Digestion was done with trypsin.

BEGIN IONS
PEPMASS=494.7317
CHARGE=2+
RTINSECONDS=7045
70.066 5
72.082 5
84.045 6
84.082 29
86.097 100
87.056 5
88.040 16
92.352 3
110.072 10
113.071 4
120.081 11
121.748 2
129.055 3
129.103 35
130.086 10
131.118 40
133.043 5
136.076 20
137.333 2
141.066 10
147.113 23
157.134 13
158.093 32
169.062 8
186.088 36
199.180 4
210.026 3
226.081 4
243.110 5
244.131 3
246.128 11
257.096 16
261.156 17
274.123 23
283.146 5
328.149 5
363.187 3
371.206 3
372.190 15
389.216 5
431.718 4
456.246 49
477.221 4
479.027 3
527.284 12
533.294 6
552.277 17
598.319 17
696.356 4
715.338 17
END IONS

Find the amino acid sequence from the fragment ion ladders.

From precursor m/z 494.7317 and charge 2+, the neutral mass comes to 987.449 Da.

The y series is read from the C-terminus and starts from water plus a proton (19.018):
y1 147.113: +128.095 = K
y2 261.156: +114.043 = N
y3 389.216: +128.060 = Q
y4 552.277: +163.061 = Y
y5 715.338: +163.061 = Y
Gap between the last y ion and the whole peptide (MH+): 273.12 = perhaps C(+57.02) + L/I, or S + W (order unknown)

The steps fix [gap 273.12]YYQNK, where a mass stands for residues that they leave open.

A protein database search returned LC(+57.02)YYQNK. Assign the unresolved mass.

273.12: LC(+57.02), 273.115 by calculation
The whole peptide comes to 987.448 Da, against 987.449 measured.

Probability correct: 99%
Peak identities: 84.045 -> Q-NH3 immonium | 84.082 -> K-NH3 immonium | 86.097 -> L/I immonium | 87.056 -> N immonium | 129.103 -> y1-H2O+ | 130.086 -> y1-NH3+ | 133.043 -> C(cam) immonium | 136.076 -> Y immonium | 147.113 -> y1+ | 244.131 -> y2-NH3+ | 246.128 -> a2+ | 261.156 -> y2+ | 274.123 -> b2+ | 371.206 -> y3-H2O+ | 372.190 -> y3-NH3+ | 389.216 -> y3+ | 552.277 -> y4+ | 715.338 -> y5+
Apparently also in the isolation window: NAGFAAPPDK [z=2] - 186.088 -> b2+ | 243.110 -> b3+ | 456.246 -> y4+ | 527.284 -> y5+ | 598.319 -> y6+